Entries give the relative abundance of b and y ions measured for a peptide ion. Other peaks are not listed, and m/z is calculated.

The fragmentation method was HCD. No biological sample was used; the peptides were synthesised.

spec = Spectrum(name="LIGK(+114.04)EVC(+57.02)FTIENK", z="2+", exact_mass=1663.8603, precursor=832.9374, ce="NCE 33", peak_mz=[147.113, 227.175, 261.156, 284.197, 390.198, 503.282, 526.335, 604.330, 655.377, 691.343, 719.853, 751.398, 754.446, 776.395, 911.429, 914.476, 1010.498, 1061.545, 1139.540, 1162.593, 1381.678, 1438.699], int=[1600, 3000, 6299, 500, 4700, 3301, 1400, 3999, 1200, 2000, 3201, 3201, 1801, 2200, 8301, 700, 6699, 700, 10000, 800, 1000, 6499], ann=["y_1", "b_2", "y_2", "b_3", "y_3", "y_4", "b_4", "y_5", "b_5", "y_10^2", "y_11^2", "y_6", "b_6", "y_12^2", "y_7", "b_7", "y_8", "b_8", "y_9", "b_9", "y_10", "y_11"])

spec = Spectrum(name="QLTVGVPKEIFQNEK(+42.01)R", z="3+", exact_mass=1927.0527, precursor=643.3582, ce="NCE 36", peak_mz=[175.119, 242.150, 343.198, 345.224, 432.222, 474.267, 499.287, 588.310, 617.333, 665.859, 715.394, 716.369, 743.904, 793.438, 843.962, 863.437, 976.521, 1105.564, 1233.659, 1330.711, 1486.801], int=[2100, 1600, 1000, 2900, 200, 900, 100, 3701, 1600, 10000, 300, 3999, 900, 400, 900, 9302, 5400, 7100, 1600, 6401, 400], ann=["y_1", "b_2", "b_3", "y_2", "y_6^2", "y_3", "b_5", "y_4", "y_9^2", "y_10^2", "y_11^2", "y_5", "y_12^2", "y_13^2", "y_14^2", "y_6", "y_7", "y_8", "y_9", "y_10", "y_12"])

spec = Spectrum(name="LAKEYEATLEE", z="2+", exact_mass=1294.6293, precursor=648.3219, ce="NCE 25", peak_mz=[148.060, 185.128, 277.103, 390.187, 453.732, 491.235, 510.274, 562.272, 605.329, 734.372, 805.409, 906.457, 1019.541, 1111.515, 1148.583], int=[7334, 2167, 6001, 2333, 1666, 1166, 3667, 1166, 2000, 3333, 5332, 8501, 10000, 2167, 3999], ann=["y_1", "b_2", "y_2", "y_3", "b_8^2", "y_4", "b_9^2", "y_5", "b_5", "b_6", "b_7", "b_8", "b_9", "y_9", "b_10"])

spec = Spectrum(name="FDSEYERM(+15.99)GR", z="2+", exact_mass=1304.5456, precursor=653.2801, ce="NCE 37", peak_mz=[175.119, 232.140, 263.103, 350.135, 379.176, 414.195, 479.177, 522.232, 927.384], int=[5293, 4119, 10000, 2942, 588, 1177, 1765, 7061, 1177], ann=["y_1", "y_2", "b_2", "b_3", "y_3", "y_6^2", "b_4", "y_8^2", "b_7"])

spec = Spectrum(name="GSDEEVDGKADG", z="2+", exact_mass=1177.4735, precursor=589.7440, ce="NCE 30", peak_mz=[145.061, 191.066, 260.088, 389.130, 390.198, 447.220, 518.173, 562.247, 617.241, 661.315, 790.358, 919.400, 988.422, 1034.427], int=[1899, 1899, 3000, 2000, 1400, 4900, 2100, 10000, 1000, 9502, 6299, 1899, 1200, 1700], ann=["b_2", "y_2", "b_3", "b_4", "y_4", "y_5", "b_5", "y_6", "b_6", "y_7", "y_8", "y_9", "b_10", "y_10"])

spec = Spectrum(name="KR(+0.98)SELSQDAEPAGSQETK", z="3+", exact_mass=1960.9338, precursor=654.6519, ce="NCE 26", peak_mz=[147.113, 248.160, 286.187, 351.693, 373.219, 377.203, 409.206, 415.722, 473.235, 473.727, 502.262, 505.262, 508.754, 509.246, 573.275, 592.294, 615.346, 621.802, 649.315, 702.378, 720.352, 817.405, 830.437, 945.464, 946.448, 1016.501, 1017.485, 1132.512, 1145.543], int=[100, 300, 100, 200, 100, 100, 9902, 100, 2600, 1300, 300, 200, 1400, 800, 1200, 200, 1200, 200, 1400, 500, 800, 10000, 600, 800, 1300, 800, 700, 300, 2000], ann=["y_1", "y_2", "b_2", "b_6^2", "b_3", "y_3", "y_8^2", "b_7^2", "b_8^2", "y_9^2", "b_4", "y_4", "b_9^2", "y_10^2", "b_10^2", "y_5", "b_5", "b_11^2", "y_6", "b_6", "y_7", "y_8", "b_7", "b_8", "y_9", "b_9", "y_10", "y_11", "b_10"])

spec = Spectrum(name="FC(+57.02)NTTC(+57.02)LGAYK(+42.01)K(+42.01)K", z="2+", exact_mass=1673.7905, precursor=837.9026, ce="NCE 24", peak_mz=[147.113, 308.106, 317.218, 487.324, 523.197, 650.387, 721.424, 764.368, 764.850, 778.446, 891.530, 1051.560, 1152.608, 1253.656, 1367.699, 1528.692], int=[1100, 7202, 2800, 3501, 2400, 3701, 1100, 1200, 1000, 10000, 3000, 7402, 7002, 3201, 6699, 700], ann=["y_1", "b_2", "y_2", "y_3", "b_4", "y_4", "y_5", "y_12^2", "b_12^2", "y_6", "y_7", "y_8", "y_9", "y_10", "y_11", "b_12"])

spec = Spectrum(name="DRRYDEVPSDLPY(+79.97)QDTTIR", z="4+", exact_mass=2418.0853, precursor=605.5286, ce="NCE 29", peak_mz=[175.119, 288.203, 353.667, 389.251, 418.188, 467.723, 490.298, 537.237, 559.765, 593.779, 605.325, 617.278, 673.820, 733.384, 792.869, 976.414, 1073.466, 1074.486], int=[400, 600, 400, 200, 200, 400, 700, 7202, 500, 300, 3701, 10000, 4700, 900, 300, 700, 1000, 500], ann=["y_1", "y_2", "b_5^2", "y_3", "b_6^2", "b_7^2", "y_4", "y_8^2", "b_9^2", "y_9^2", "y_5", "b_10^2", "b_11^2", "y_6", "y_13^2", "y_7", "y_8", "y_17^2"])

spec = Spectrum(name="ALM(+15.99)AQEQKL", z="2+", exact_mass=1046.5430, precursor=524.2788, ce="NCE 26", peak_mz=[132.102, 185.128, 260.197, 332.164, 388.255, 403.201, 432.218, 458.731, 488.760, 517.298, 531.260, 645.357, 660.302, 716.394, 788.361, 863.429, 916.456, 976.513], int=[600, 4099, 3101, 3101, 1100, 1100, 5200, 700, 2300, 1801, 1200, 2200, 1300, 8301, 1600, 10000, 200, 100], ann=["y_1", "b_2", "y_2", "b_3", "y_3", "b_4", "y_7^2", "b_8^2", "y_8^2", "y_4", "b_5", "y_5", "b_6", "y_6", "b_7", "y_7", "b_8", "y_8"])